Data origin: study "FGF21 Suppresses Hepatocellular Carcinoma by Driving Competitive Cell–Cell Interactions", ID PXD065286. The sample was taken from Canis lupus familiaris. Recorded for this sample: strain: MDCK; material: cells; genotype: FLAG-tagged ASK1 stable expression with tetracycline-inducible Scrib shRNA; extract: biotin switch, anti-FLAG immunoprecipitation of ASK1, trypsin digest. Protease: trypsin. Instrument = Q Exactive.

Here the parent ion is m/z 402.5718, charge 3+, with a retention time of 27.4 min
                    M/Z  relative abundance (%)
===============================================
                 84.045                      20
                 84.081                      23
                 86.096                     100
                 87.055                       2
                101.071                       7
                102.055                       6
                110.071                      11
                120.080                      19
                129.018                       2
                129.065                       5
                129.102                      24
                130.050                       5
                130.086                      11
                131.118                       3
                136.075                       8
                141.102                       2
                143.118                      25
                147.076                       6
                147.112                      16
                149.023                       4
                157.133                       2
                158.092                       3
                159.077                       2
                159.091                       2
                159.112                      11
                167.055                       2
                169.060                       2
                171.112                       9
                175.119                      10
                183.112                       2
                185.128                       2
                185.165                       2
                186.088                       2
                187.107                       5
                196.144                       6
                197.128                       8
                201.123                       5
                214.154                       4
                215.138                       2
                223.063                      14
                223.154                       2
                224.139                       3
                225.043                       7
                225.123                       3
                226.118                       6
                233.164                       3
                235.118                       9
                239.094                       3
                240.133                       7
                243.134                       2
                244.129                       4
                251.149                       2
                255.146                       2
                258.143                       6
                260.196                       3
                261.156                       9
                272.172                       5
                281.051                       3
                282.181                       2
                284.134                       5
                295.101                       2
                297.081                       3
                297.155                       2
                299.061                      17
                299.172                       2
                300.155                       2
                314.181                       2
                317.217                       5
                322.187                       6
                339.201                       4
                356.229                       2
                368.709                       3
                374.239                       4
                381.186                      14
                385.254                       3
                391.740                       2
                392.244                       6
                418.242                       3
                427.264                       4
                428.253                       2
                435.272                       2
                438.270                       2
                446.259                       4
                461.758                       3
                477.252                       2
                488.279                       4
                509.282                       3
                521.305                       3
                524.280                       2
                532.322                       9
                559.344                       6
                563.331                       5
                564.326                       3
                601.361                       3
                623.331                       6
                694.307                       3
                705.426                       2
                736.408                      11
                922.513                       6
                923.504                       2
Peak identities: 147.076 -> y1 +Q | 284.134 -> y2 +H | 381.186 -> y3 +P | 509.282 -> y4 +K | 255.146 -> y4²⁺ | 623.331 -> y5 +N | 736.408 -> y6 +L | 368.709 -> y6²⁺ | 418.242 -> y7²⁺ +V | 922.513 -> y8 +S | 461.758 -> y8²⁺ | 171.112 -> b2 +LG | 129.065 -> y1-H2O | 130.050 -> y1-NH3 | 143.118 -> a2 | 240.133 -> int(GIS-H2O) | 258.143 -> int(GIS) | 356.229 -> int(LNK) | 477.252 -> int(NKPH) | 84.045 -> imm Q-NH3 | 84.081 -> imm K-NH3 | 86.096 -> imm L/I | 87.055 -> imm N | 101.071 -> imm Q | 110.071 -> imm H
Top candidate: LGISVLNKPHQ (99%)
Mass error: +0.6 ppm
Share of listed intensity explained: 44%
Cleavages seen: 9 of 10
Protein match: Transmembrane protein 14C (LOC478720, A0A8C0YZQ5)